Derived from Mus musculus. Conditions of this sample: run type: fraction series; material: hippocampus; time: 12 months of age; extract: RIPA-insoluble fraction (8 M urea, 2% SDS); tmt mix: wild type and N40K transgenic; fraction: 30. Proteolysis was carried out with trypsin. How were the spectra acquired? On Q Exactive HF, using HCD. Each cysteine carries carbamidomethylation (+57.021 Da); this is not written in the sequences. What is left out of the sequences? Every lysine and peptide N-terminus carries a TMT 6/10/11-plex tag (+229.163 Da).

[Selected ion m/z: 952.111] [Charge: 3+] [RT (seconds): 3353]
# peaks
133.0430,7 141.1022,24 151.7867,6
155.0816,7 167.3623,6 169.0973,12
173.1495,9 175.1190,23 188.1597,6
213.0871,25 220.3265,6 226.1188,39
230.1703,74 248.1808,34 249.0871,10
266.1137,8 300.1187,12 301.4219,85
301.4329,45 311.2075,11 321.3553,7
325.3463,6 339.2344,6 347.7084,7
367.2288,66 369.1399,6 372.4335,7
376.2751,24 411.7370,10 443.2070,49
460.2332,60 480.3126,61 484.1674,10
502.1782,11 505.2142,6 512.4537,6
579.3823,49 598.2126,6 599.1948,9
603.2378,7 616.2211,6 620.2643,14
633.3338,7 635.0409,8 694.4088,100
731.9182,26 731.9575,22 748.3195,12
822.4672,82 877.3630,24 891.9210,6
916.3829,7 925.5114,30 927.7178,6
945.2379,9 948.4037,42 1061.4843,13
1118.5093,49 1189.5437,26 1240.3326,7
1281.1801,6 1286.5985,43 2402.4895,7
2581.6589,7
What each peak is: 175.1190: y1 +R | 460.2332: y4 +PGM | 620.2643: y5 +C | 748.3195: y6 +Q | 877.3630: y7 +E | 948.4037: y8 +A | 1061.4843: y9 +L | 1118.5093: y10 +G | 1189.5437: y11 +A | 1286.5985: y12 +P | 367.2288: b1 +H | 480.3126: b2 +L | 579.3823: b3 +V | 694.4088: b4 +D | 347.7084: b4(2+) | 822.4672: b5 +Q | 411.7370: b5(2+) | 443.2070: y4-NH3 | 603.2378: y5-NH3 | 339.2344: a1 | 141.1022: PA-CO internal | 155.0816: PG internal | 169.0973: PA internal | 213.0871: PD internal | 226.1188: PAG internal | 300.1187: PDS internal | 502.1782: PDSSD internal | 616.2211: PDSSDN internal | 133.0430: immonium C(cam) | 230.1703: tag ion
Ranking:
1. HLVDQMPDSSDNPAGLAEQCPGMR | 99%
Mods: only the fixed ones; Calculated mass: 2853.3047 Da; Species: Mus musculus; Neutral mass: 2853.311 Da